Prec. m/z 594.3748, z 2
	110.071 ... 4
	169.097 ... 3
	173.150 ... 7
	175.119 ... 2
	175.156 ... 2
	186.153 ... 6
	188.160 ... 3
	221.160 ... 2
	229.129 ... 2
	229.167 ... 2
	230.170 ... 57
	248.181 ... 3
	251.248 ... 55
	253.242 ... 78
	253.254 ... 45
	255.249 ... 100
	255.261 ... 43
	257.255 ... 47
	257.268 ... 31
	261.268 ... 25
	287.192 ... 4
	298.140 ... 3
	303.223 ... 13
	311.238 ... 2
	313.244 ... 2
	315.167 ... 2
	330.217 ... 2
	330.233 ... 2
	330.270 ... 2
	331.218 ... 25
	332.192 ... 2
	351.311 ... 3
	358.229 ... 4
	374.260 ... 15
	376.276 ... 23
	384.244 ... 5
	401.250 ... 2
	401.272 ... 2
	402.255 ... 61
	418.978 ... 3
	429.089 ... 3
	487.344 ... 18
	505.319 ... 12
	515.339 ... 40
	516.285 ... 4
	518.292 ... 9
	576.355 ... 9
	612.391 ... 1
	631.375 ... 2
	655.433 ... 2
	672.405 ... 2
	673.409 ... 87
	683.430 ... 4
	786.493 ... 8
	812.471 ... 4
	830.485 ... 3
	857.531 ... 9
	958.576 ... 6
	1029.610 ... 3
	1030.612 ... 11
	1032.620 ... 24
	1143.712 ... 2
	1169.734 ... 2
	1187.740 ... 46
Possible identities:
#1 [TMT6plex]-TALPAEK[TMT6plex] (secure)
Chemical formula: C48[13C]8H96N10[15N]2O15; Calculated mass: 1186.7327 Da; Precursor error: +2.0 ppm; Backbone bonds with an ion: 6 of 6
Labelled peaks:
  673.409 y4
  402.255 b2
  230.170 tag ion
  1187.740 prec
  515.339 b3
  331.218 b1
  376.276 y1
  487.344 a3
  374.260 a2
  303.223 a1
  505.319 y2
  576.355 y3
  857.531 y6
  786.493 y5
  384.244 b2-H2O
  683.430 b5
  812.471 b6
  298.140 internal-PAE
  655.433 a5
  612.391 b4

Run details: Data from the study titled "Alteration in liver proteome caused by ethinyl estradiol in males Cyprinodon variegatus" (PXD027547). Species: Cyprinodon variegatus. The sample: run type: fraction series; material: liver; sex: male; TMT mix: 5 ethinyl estradiol 100 ng/L pools and 5 solvent control (DMSO) pools; time: 7 days exposure. Enzyme used for proteolysis: trypsin. Spectra were acquired on LTQ Orbitrap Elite.